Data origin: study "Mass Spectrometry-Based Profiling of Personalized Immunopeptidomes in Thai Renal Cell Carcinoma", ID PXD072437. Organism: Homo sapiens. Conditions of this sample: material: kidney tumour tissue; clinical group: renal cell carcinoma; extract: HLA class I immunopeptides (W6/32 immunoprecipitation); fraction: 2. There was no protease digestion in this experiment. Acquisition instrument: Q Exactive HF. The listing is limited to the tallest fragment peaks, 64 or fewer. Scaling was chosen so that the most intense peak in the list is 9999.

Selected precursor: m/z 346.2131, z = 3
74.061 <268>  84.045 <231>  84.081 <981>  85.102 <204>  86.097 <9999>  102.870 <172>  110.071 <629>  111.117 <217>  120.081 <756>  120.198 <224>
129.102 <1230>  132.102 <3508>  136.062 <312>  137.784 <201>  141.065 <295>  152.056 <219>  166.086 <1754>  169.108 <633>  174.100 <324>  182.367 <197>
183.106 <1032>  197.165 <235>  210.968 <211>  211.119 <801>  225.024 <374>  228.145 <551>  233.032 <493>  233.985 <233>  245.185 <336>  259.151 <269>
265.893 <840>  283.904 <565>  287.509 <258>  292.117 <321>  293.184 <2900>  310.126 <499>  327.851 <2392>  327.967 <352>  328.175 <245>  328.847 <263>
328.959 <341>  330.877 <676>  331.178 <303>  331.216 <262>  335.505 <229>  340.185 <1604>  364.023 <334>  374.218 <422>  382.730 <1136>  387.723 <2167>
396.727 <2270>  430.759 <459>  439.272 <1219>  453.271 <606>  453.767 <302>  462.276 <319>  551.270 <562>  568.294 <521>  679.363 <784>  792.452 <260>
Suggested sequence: ARHGEKLLL (confidence 99%)
Mods: none
Theoretical neutral mass: 1035.6189 Da
Explained intensity: 54%
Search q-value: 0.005
Protein match: Tripartite motif-containing protein 5 (TRIM5, Q9C035)
Location: 96-104
Residues whose order the peaks leave open: A1-R2, G4-E5
Interpreted peaks:
132.102	y1
245.185	y2
228.145	b2
183.106	b3(2+)
551.270	b5
679.363	b6
340.185	b6(2+)
792.452	b7
396.727	b7(2+)
453.271	b8(2+)
211.119	b2-17
174.100	b3-18(2+)
331.178	b6-18(2+)
387.723	b7-18(2+)
84.045	imm. E-18
84.081	imm. K-17
86.097	imm. L/I
110.071	imm. H